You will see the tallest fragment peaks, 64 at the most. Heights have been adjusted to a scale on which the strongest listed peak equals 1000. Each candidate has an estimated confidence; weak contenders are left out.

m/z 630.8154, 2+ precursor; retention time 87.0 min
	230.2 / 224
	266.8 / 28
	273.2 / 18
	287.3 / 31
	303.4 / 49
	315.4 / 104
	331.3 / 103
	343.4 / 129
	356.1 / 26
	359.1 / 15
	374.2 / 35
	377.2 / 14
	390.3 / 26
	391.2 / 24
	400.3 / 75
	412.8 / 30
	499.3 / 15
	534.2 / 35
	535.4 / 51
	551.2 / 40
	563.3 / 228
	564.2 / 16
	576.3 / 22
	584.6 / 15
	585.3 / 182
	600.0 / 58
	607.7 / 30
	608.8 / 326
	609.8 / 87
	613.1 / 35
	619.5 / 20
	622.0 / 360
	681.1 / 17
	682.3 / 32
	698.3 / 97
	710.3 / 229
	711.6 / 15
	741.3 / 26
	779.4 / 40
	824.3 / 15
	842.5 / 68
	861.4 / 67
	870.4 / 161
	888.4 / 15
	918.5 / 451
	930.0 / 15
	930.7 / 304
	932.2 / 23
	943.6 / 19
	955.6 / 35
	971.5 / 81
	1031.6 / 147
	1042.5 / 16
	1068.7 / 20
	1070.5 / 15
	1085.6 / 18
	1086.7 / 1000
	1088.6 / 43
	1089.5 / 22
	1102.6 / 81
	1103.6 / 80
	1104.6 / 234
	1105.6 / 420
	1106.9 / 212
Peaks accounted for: 551.2 -> y4, 698.3 -> y5, 861.4 -> y6, 918.5 -> y7, 343.4 -> b1, 400.3 -> b2, 563.3 -> b3, 710.3 -> b4, 870.4 -> b5, 971.5 -> b6, 1086.7 -> b7, 374.2 -> y3-NH3, 534.2 -> y4-NH3, 1068.7 -> b7-H2O, 315.4 -> a1, 535.4 -> a3, 842.5 -> a5, 622.0 -> precursor-H2O 2+, 564.2 -> b3 isotope
Candidate: (+229.16)-LGYFC(+57.02)TDR (confident, 99%)
Modifications: a TMT 6/10/11-plex tag on the N-terminus and carbamidomethylation on C5
Precursor error: -0.7 ppm
Species: Paratrimastix pyriformis
Neutral mass: 1259.616 Da
Order not fixed by the main ion series: none

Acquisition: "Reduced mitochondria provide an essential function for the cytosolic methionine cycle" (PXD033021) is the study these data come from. The sample material stems from Paratrimastix pyriformis. For digestion, trypsin was used. Mass spectrometer: Orbitrap Fusion. Fragmentation method: CID. Fragment m/z values are accurate only to about 0.5.